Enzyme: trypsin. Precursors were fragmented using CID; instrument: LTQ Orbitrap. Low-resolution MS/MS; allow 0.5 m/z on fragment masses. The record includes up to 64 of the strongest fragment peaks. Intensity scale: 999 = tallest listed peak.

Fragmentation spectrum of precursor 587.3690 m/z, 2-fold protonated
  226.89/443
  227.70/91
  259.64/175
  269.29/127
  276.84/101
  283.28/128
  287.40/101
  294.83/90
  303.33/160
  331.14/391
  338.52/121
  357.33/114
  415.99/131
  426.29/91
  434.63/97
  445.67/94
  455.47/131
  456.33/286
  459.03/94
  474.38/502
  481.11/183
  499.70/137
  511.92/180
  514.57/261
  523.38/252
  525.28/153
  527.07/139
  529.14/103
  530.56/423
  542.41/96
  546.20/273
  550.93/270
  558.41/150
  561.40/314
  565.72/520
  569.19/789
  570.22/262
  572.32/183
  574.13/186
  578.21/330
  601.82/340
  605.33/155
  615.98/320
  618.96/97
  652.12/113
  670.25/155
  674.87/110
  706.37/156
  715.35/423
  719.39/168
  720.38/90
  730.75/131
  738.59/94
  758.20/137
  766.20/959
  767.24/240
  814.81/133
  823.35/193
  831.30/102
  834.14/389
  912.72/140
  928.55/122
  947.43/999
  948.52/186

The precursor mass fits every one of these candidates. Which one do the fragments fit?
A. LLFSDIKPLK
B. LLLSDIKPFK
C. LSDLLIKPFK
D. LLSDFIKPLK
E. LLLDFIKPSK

The peptide is LLLDFIKPSK (E).

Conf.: high, 99%
Assigned peaks: y3 = 331.14, y5 = 572.32, y6 = 719.39, y8 = 947.43, y8²⁺ = 474.38, b6 = 715.35, precursor-H2O²⁺ = 578.21, y6+i = 720.38, y8+i = 948.52